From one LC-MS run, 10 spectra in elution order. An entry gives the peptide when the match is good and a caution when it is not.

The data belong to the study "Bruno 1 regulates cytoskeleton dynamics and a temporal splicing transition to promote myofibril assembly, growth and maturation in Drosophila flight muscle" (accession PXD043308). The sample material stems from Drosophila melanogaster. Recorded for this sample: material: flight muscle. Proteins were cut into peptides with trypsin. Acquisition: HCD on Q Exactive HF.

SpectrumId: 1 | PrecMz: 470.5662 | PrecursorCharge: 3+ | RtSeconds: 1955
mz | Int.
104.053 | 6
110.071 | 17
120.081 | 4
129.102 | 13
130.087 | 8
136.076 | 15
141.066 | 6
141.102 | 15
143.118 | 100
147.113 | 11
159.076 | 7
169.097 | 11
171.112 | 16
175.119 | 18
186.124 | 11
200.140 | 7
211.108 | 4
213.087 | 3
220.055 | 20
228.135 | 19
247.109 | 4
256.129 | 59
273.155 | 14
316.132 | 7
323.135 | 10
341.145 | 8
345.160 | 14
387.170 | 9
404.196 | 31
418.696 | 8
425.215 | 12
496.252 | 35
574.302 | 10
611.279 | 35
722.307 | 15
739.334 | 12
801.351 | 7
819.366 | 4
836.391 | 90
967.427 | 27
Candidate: AVSK(cam)MPQDASYR
Estimated confidence: 40%
Competing matches: (cam)-AVSKMPQDASYR (30%); another sequence or form (30%)
The fragments leave the site open.
Neutral mass: 1408.677 Da
Assignments, taking the likeliest candidate:
m/z 143.118: a2
m/z 836.391: y7
m/z 496.252: y4
m/z 611.279: y5
m/z 404.196: internal SK(cam)M
m/z 967.427: y8
m/z 175.119: y1
m/z 171.112: b2
m/z 136.076: imm Y
m/z 722.307: y6-NH3
m/z 273.155: internal SK(cam)
m/z 425.215: y3
m/z 739.334: y6
m/z 574.302: b5
m/z 341.145: internal PQD
m/z 418.696: y7 2+
m/z 159.076: internal AS
m/z 104.053: imm M
m/z 141.066: internal AS-H2O
m/z 819.366: y7-NH3

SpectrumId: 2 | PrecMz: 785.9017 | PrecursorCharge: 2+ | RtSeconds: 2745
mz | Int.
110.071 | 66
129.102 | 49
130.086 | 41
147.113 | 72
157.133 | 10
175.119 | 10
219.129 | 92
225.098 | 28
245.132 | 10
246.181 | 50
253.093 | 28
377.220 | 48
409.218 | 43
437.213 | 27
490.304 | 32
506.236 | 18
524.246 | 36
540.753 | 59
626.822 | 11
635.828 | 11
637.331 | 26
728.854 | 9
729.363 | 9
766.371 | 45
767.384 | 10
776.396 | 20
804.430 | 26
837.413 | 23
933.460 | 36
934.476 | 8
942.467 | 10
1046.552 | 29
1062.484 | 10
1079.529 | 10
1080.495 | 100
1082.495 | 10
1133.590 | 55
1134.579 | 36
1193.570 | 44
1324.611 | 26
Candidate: IADHSLEAQDIMVK as its M+1 isotope
Estimated confidence: 99%
Modified residues: none
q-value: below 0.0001
Taxon: Drosophila melanogaster
Neutral mass: 1569.789 Da (M+1 peak)
Assignments:
m/z 1080.495: b10
m/z 147.113: y1
m/z 110.071: imm H
m/z 540.753: b10 2+
m/z 1133.590: y10
m/z 246.181: y2
m/z 129.102: y1-H2O
m/z 377.220: y3
m/z 766.371: b7
m/z 1193.570: b11
m/z 409.218: a4
m/z 130.086: y1-NH3
m/z 524.246: b5
m/z 933.460: y8
m/z 490.304: y4
m/z 1046.552: y9
m/z 253.093: internal DH
m/z 225.098: internal HS
m/z 437.213: b4
m/z 637.331: b6
m/z 804.430: y7
m/z 1324.611: b12
m/z 837.413: b8
m/z 776.396: prec-H2O 2+
m/z 506.236: b5-H2O
m/z 626.822: y11-H2O 2+
m/z 635.828: y11 2+
m/z 1062.484: b10-H2O
m/z 157.133: a2
m/z 245.132: internal IM
m/z 728.854: y13 2+

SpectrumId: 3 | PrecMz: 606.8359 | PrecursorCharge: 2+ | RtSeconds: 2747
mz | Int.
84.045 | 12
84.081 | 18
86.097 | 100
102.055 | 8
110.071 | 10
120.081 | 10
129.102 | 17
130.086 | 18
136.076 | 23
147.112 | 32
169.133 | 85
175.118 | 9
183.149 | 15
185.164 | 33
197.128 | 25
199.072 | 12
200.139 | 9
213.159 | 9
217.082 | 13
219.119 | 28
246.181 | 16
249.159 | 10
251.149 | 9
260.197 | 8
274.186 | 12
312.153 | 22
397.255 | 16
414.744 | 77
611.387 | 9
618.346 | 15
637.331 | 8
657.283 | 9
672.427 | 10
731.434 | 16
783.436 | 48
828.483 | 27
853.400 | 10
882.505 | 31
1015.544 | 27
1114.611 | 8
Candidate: ESIVGDTIHLK as its M+1 isotope
Estimated confidence: 99%
Modified residues: none
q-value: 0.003
Neutral mass: 1211.657 Da (M+1 peak)
Assignments:
m/z 86.097: imm L/I
m/z 783.436: y7
m/z 147.112: y1
m/z 882.505: y8
m/z 312.153: b3-H2O
m/z 84.081: imm K-NH3
m/z 130.086: y1-NH3
m/z 129.102: y1-H2O
m/z 397.255: y3
m/z 217.082: b2
m/z 199.072: b2-H2O
m/z 84.045: imm E-H2O
m/z 110.071: imm H
m/z 611.387: y5
m/z 102.055: a1
m/z 260.197: y2

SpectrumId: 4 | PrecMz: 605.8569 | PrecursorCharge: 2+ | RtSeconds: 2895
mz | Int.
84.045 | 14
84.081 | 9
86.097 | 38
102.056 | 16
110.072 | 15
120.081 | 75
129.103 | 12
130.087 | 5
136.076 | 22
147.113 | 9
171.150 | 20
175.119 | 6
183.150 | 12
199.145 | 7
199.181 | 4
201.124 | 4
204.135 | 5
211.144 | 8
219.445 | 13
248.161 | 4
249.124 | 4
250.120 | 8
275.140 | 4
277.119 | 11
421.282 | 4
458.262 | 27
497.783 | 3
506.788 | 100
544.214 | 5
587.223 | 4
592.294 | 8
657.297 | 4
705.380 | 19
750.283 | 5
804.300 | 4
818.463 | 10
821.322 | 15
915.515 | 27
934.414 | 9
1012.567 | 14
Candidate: VVPPILTE(cam)TGK
Estimated confidence: 70%
Competing matches: another sequence or form (30%)
Neutral mass: 1209.699 Da
Assignments:
m/z 506.788: y9 2+
m/z 86.097: imm L/I
m/z 458.262: y8 2+
m/z 915.515: y8
m/z 171.150: a2
m/z 705.380: y6
m/z 1012.567: y9
m/z 129.103: y1-H2O
m/z 183.150: internal PI-CO
m/z 818.463: y7
m/z 147.113: y1
m/z 84.081: imm K-NH3
m/z 592.294: y5
m/z 211.144: internal PI
m/z 199.145: b2
m/z 204.135: y2
m/z 130.087: y1-NH3
m/z 421.282: internal PPIL
m/z 497.783: y9-H2O 2+

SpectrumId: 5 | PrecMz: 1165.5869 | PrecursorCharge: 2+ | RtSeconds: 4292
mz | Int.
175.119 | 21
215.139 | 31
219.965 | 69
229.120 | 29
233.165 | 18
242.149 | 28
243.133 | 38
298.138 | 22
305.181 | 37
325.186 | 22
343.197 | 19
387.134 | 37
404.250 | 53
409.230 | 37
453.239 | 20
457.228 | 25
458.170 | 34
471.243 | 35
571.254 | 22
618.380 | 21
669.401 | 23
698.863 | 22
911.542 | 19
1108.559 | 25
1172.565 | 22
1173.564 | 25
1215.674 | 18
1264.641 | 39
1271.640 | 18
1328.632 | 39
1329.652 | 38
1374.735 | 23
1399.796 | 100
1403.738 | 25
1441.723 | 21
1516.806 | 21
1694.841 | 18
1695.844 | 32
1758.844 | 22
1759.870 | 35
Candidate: EIIDVSTELGVESVIM(ox)GMPHR as its M+2 isotope
Estimated confidence: 75%
Competing matches: EIIDVSTELGVESVIMGM(ox)PHR as its M+2 isotope (15%)
The fragments leave the site open.
Taxon: Drosophila melanogaster
Neutral mass: 2329.159 Da (M+2 peak)
Assignments, taking the likeliest candidate:
m/z 1328.632: y12
m/z 1264.641: y12-CH4SO
m/z 243.133: b2
m/z 409.230: y3
m/z 471.243: b4
m/z 1695.844: y16-CH4SO isotope
m/z 215.139: a2
m/z 1173.564: y10 isotope
m/z 1108.559: y10-CH4SO
m/z 1758.844: y16
m/z 1172.565: y10
m/z 175.119: y1
m/z 1441.723: y13
m/z 453.239: b4-H2O
m/z 1271.640: y11
m/z 1694.841: y16-CH4SO

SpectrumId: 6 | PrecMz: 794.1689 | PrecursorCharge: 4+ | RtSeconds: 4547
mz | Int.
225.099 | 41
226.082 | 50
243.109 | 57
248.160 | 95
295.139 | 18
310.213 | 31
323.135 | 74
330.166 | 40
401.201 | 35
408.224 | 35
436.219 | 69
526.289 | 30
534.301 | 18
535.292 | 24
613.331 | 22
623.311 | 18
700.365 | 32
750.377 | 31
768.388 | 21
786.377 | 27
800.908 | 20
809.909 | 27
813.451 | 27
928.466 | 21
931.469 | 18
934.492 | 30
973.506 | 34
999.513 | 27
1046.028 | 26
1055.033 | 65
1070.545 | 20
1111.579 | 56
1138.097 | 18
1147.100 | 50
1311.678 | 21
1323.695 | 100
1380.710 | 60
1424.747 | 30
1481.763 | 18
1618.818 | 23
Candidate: QNPLVTDLALYDIVH(cam)TPGVAADLSHIDTK
Estimated confidence: 70%
Competing matches: another sequence or form (30%)
Neutral mass: 3172.646 Da
Assignments:
m/z 1323.695: y13
m/z 248.160: y2
m/z 323.135: b3-NH3
m/z 436.219: b4-NH3
m/z 1055.033: y19 2+
m/z 243.109: b2
m/z 1111.579: y20 2+
m/z 226.082: b2-NH3
m/z 1147.100: y21 2+
m/z 225.099: b2-H2O
m/z 330.166: internal TDL
m/z 401.201: internal TDLA
m/z 973.506: y18 2+
m/z 700.365: y6
m/z 750.377: b7-H2O
m/z 310.213: internal PLV
m/z 526.289: internal PLVTD
m/z 1424.747: y14
m/z 934.492: b9-H2O
m/z 813.451: y7
m/z 999.513: y9
m/z 809.909: y15 2+
m/z 1046.028: y19-H2O 2+
m/z 535.292: b5-NH3
m/z 1618.818: y15
m/z 613.331: y5
m/z 1311.678: y24 2+
m/z 928.466: y8
m/z 768.388: b7
m/z 800.908: y15-H2O 2+
m/z 1070.545: y10
m/z 534.301: b5-H2O
m/z 1138.097: y21-H2O 2+

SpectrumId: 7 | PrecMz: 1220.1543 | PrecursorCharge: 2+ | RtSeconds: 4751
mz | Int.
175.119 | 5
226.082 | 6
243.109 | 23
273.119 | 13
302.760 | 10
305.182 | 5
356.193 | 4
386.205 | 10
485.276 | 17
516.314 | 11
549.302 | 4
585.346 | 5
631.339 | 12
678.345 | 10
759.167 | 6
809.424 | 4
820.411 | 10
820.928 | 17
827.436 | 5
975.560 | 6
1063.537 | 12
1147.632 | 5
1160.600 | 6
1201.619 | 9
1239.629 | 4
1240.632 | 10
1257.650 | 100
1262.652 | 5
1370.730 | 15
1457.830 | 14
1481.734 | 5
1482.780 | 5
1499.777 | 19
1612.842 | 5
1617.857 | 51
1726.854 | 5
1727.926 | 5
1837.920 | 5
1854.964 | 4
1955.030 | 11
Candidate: SGQLVVQNIELPPGFIDDIVER as its M+1 isotope
Estimated confidence: 98%
Modified residues: none
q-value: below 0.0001
Neutral mass: 2438.294 Da (M+1 peak)
Assignments:
m/z 1257.650: y11
m/z 243.109: internal QN
m/z 1499.777: y13
m/z 485.276: b5
m/z 1370.730: y12
m/z 273.119: b3
m/z 1063.537: y9
m/z 631.339: y5
m/z 516.314: y4
m/z 1240.632: y11-NH3
m/z 386.205: b4
m/z 1160.600: y10
m/z 1147.632: y20 2+
m/z 1612.842: y14
m/z 175.119: y1
m/z 1837.920: y16-NH3
m/z 809.424: b8-NH3
m/z 356.193: internal QNI
m/z 1239.629: y11-H2O
m/z 1854.964: y16

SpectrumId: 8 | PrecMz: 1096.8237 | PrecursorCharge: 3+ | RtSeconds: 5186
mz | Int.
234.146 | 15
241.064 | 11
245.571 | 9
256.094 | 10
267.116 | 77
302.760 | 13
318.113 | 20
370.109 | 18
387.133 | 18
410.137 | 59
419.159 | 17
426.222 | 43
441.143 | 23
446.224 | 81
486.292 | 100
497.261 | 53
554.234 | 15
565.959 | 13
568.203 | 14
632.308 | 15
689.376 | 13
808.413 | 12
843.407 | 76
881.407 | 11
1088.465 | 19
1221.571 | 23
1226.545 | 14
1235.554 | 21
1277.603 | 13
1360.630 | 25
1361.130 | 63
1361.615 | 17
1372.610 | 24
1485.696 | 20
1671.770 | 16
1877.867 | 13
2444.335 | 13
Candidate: YMDASPATGDFESMLSVLHFNMPNWPDSK as its M+1 isotope
Estimated confidence: 90%
Modified residues: none
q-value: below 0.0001
Neutral mass: 3287.449 Da (M+1 peak)
Assignments:
m/z 446.224: y4
m/z 267.116: a2
m/z 843.407: y7
m/z 1361.130: y24 2+ isotope
m/z 410.137: b3
m/z 1360.630: y24 2+
m/z 1372.610: y11
m/z 1235.554: y10
m/z 1485.696: y12
m/z 318.113: internal MDA
m/z 1088.465: y9
m/z 1671.770: y14
m/z 234.146: y2
m/z 632.308: y5
m/z 568.203: b5

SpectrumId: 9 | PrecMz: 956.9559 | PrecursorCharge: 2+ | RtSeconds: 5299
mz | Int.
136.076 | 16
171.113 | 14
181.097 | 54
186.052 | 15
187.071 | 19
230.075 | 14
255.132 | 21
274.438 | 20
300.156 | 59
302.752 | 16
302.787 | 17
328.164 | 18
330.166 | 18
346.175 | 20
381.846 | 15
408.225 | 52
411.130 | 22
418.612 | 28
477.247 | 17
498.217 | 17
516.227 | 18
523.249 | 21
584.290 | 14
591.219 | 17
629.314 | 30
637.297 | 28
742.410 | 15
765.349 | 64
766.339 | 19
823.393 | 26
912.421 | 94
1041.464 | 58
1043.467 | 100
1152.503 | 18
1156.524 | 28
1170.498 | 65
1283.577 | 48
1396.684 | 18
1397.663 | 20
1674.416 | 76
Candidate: DALTDLLEEFGANDGGFK as its M+1 isotope
Estimated confidence: 99%
Modified residues: none
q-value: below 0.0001
Taxon: Drosophila melanogaster
Neutral mass: 1911.897 Da (M+1 peak)
Assignments:
m/z 912.421: y9
m/z 1170.498: y11
m/z 765.349: y8
m/z 300.156: b3
m/z 1041.464: y10
m/z 408.225: y4
m/z 1283.577: y12
m/z 629.314: b6
m/z 637.297: y6
m/z 523.249: y5
m/z 187.071: b2
m/z 516.227: b5
m/z 1152.503: y11-H2O
m/z 1396.684: y13
m/z 330.166: internal LTD
m/z 498.217: b5-H2O
m/z 742.410: b7
m/z 230.075: internal ND

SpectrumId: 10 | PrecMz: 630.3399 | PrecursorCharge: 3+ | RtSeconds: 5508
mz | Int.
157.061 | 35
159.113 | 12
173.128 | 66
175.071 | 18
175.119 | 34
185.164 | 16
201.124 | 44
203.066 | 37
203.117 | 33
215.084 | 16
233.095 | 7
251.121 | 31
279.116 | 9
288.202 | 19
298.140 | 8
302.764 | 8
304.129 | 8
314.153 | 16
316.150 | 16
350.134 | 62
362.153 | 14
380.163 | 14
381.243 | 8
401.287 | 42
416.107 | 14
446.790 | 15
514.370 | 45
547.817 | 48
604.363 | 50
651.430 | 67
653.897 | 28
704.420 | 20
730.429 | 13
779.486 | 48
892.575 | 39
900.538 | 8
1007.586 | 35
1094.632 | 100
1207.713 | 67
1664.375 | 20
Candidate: SDFMTVLSDLQHILIR as its M+1 isotope
Estimated confidence: 99%
Modified residues: none
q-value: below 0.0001
Taxon: Drosophila melanogaster
Neutral mass: 1887.998 Da (M+1 peak)
Assignments:
m/z 1094.632: y9
m/z 651.430: y5
m/z 1207.713: y10
m/z 173.128: internal TV-CO
m/z 350.134: b3
m/z 604.363: y10 2+
m/z 779.486: y6
m/z 547.817: y9 2+
m/z 514.370: y4
m/z 201.124: internal TV
m/z 401.287: y3
m/z 892.575: y7
m/z 203.066: b2
m/z 175.119: y1
m/z 251.121: internal FM-CO
m/z 653.897: y11 2+
m/z 704.420: y12 2+
m/z 288.202: y2
m/z 175.071: a2
m/z 316.150: internal LSD
m/z 215.084: internal MT-H2O
m/z 446.790: y7 2+
m/z 362.153: internal FMT-H2O
m/z 380.163: internal FMT
m/z 279.116: internal FM
m/z 298.140: internal LSD-H2O
m/z 233.095: internal MT